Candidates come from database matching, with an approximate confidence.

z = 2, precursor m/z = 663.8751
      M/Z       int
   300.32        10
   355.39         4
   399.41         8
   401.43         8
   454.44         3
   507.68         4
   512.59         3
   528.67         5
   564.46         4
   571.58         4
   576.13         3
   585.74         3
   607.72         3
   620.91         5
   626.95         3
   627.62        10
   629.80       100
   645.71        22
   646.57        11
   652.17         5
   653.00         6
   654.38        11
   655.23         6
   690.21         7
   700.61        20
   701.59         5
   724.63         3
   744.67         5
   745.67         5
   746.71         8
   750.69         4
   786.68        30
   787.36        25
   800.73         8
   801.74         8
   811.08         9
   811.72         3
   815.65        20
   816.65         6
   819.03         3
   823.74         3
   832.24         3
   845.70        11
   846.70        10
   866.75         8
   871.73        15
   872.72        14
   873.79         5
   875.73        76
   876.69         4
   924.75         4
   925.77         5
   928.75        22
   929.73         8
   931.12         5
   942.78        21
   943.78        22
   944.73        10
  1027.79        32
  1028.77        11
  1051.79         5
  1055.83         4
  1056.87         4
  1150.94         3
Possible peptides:
* IWVLDPVGAGATK	almost certain, 99%
Mods: none
Formula: C62H99N15O17
Theoretical neutral mass: 1325.7343 Da
Intensity explained: 24%
Bonds covered: 7 of 12
Protein match: hydroxyethylthiazole kinase (SELMODRAFT_119740, D8RM94)
Residues: 102-114
Measured neutral mass: 1325.736 Da
Annotated peaks: 700.61 y8 | 815.65 y9 | 928.75 y10 | 1027.79 y11 | 607.72 y12++ | 300.32 b2 | 399.41 b3 | 512.59 b4 | 627.62 b5 | 724.63 b6 | 823.74 b7 | 1051.79 a11 | 701.59 y8 13C | 816.65 y9 13C | 929.73 y10 13C | 1028.77 y11 13C

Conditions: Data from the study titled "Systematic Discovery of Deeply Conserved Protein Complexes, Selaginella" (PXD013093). In terms of species, the sample is from Selaginella moellendorffii. Experimental condition: run type: fraction series; material: green tissue; extract: native protein extract, size exclusion chromatography; fraction: SEC fraction 23. Digestion: trypsin. The data come from Orbitrap Fusion Lumos. Expect fragment mass errors of up to 0.5 m/z.